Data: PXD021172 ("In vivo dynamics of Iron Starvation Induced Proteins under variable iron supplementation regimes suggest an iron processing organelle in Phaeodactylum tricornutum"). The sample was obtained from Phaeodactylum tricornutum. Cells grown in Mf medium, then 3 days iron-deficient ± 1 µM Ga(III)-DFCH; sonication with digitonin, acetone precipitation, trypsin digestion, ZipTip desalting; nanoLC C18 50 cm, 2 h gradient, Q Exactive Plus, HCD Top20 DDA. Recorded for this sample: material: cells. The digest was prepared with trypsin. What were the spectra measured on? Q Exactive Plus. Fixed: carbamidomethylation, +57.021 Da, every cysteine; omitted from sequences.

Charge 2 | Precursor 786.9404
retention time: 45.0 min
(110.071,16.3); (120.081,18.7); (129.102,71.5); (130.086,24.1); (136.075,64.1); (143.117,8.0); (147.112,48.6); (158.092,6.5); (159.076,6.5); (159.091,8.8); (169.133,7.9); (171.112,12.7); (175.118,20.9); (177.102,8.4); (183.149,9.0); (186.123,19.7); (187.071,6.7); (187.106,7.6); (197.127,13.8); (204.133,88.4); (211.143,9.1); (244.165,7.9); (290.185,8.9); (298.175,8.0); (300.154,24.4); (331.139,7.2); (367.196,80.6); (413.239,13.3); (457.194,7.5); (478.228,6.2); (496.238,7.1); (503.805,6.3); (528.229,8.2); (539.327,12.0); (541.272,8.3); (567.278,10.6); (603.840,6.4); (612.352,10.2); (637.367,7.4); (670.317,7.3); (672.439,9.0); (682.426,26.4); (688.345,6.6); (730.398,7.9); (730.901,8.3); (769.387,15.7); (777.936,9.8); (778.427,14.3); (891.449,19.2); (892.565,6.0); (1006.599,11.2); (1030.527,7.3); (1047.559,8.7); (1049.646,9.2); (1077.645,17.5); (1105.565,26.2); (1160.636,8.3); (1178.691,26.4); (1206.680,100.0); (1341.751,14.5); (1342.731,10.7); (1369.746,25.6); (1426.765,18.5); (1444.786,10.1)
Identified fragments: 129.102 y1-H2O | 130.086 y1-NH3 | 136.075 imm. Y | 143.117 a2 | 147.112 y1 | 159.076 int. GE-CO | 171.112 b2 | 183.149 int. PL-CO | 186.123 y2-H2O | 187.071 int. GE | 187.106 y2-NH3 | 204.133 y2 | 211.143 int. PL | 300.154 b3 | 367.196 y3 | 413.239 b4 | 478.228 y4-H2O | 496.238 y4 | 503.805 b9++ | 539.327 b10++ | 567.278 y5 | 603.840 b11++ | 637.367 y11++ | 682.426 b6 | 730.398 y13++ | 730.901 y13++ isotope | 777.936 parent-H2O++ | 778.427 parent-NH3++ | 891.449 y8 | 892.565 b8 | 1006.599 b9 | 1030.527 y9-NH3 | 1047.559 y9 | 1049.646 a10 | 1077.645 b10 | 1160.636 y10 | 1178.691 a11 | 1206.680 b11 | 1341.751 a12 | 1369.746 b12 | 1426.765 b13
ID: LGELLRPLNAEYGK (confident, 99%)
Modifications: none
Molecular formula: C71H117N19O21
Precursor mass error: -0.6 ppm
Intensity explained: 78%
Backbone bonds with an ion: 12 of 13
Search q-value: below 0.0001
Source protein: Photosystem II reaction center protein H (psbH, A0T0A9)
Precursor neutral mass: 1571.866 Da
Stretches of unproven order: P7-L8